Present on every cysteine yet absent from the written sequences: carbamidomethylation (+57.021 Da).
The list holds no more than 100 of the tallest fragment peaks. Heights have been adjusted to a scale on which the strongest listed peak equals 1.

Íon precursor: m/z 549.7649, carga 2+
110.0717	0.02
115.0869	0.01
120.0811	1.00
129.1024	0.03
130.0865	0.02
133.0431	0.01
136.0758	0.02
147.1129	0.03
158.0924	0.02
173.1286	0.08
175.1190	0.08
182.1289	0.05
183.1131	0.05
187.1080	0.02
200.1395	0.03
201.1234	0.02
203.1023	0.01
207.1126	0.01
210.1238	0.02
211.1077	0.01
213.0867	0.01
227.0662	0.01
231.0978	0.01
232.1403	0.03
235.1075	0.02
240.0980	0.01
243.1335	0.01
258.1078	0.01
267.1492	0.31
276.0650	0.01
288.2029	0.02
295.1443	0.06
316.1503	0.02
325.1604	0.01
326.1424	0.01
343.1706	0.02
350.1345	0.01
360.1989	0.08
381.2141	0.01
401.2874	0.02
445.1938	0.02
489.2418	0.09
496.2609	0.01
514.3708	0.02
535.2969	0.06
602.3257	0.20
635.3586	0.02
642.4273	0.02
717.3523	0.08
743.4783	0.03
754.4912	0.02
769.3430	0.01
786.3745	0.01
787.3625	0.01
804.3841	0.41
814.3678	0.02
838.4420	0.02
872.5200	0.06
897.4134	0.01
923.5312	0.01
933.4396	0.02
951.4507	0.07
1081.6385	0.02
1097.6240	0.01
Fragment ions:
y1 +R 175.12
y2 +G 232.14
y3 +Q 360.20
y4 +E 489.24
y5 +I 602.33
y6 +D 717.35
y7 +S 804.38
y8 +F 951.45
b2 +FF 295.14
y1-NH3 158.09
y3-NH3 343.17
y7-H2O 786.37
y7-NH3 787.36
y8-H2O 933.44
a2 267.15
int. FS-CO 207.11
int. FS 235.11
int. EQ-H2O 240.10
int. IE 243.13
int. EQ 258.11
int. SDI 316.15
int. FSD 350.13
int. SDIE 445.19
imm. F 120.08
Top hit: FFSDIEQGR
Certainty: 99%
Runners-up: none
Elemental formula: C49H71N13O16 | Calculated monoisotopic mass: 1097.5142 Da | Precursor mass error: +1.0 ppm | Matched intensity: 75% | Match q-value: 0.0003 | Neutral mass: 1097.515 Da | Order not fixed by the main ion series: none

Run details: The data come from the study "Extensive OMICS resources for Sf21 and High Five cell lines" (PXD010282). Species listed for the study: Spodoptera frugiperda and Trichoplusia ni. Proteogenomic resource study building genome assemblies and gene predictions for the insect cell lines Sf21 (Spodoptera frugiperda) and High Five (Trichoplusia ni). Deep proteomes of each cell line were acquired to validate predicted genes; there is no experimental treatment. Sample details: strain: Sf21; material: cells; extract: tryptic peptides, high pH reversed-phase prefractionated; method: MaxQuant Andromeda peak list, HCD FTMS. For digestion, trypsin was used. The software merged each recognised isotope cluster into one peak at charge 1.